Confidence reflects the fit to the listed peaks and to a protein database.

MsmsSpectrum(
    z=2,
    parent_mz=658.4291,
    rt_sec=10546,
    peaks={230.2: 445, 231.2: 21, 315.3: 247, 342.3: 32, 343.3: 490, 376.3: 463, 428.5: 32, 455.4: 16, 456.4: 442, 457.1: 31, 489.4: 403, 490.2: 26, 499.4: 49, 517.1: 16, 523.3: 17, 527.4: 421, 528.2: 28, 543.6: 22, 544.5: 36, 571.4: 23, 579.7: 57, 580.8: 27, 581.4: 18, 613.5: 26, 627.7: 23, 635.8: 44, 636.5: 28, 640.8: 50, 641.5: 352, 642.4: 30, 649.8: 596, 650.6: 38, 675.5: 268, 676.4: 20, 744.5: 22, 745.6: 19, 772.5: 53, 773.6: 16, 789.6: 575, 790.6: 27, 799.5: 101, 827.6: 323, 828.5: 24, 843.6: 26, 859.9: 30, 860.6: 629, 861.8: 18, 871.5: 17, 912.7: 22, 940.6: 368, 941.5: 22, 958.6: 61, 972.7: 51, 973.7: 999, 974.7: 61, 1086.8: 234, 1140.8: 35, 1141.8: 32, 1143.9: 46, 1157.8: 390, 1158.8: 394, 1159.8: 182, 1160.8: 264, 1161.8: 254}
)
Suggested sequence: [TMT6plex]-ILANWLK[TMT6plex], probability 99%
PTMs: a TMT 6/10/11-plex tag on the N-terminus and a TMT 6/10/11-plex tag on K7
Calculated mass: 1314.8429 Da
Intensity explained: 70%
Bonds covered: 6 of 6
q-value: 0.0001
Residues the ladder does not order: none
Explained peaks:
y1 +K[TMT6plex]	376.3
y2 +L	489.4
y3 +W	675.5
y4 +N	789.6
y5 +A	860.6
y6 +L	973.7
b1 +[TMT6plex]-I	343.3
b2 +L	456.4
b3 +A	527.4
b4 +N	641.5
b5 +W	827.6
b6 +L	940.6
y4-NH3	772.5
y5-NH3	843.6
a1	315.3
a2	428.5
a3	499.4
a4	613.5
a5	799.5
a6	912.7
precursor-H2O^2	649.8
y2 iso1	490.2
b3 iso1	528.2
b4 iso1	642.4
y3 iso1	676.4
y4-NH3 iso1	773.6
y4 iso1	790.6
b5 iso1	828.5
b6 iso1	941.5
y6 iso1	974.7

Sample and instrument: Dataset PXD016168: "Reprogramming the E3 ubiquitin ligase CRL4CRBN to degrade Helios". The analysed material came from Homo sapiens. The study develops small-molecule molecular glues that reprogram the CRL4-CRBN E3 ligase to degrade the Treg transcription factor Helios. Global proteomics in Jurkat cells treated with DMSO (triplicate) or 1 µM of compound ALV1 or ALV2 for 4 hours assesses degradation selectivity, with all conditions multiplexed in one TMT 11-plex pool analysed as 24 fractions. Sample conditions: run type: fraction series; strain: Jurkat; material: cells; health: T-cell acute lymphoblastic leukemia cell line; time: 4 hours; tmt channels: vehicle (DMSO) x3, ALV1 1 µM, ALV2 1 µM; fraction: 8. The digest was prepared with trypsin. Acquired on Orbitrap Fusion Lumos with CID. Fragment masses are of low resolution, good to about 0.5 m/z.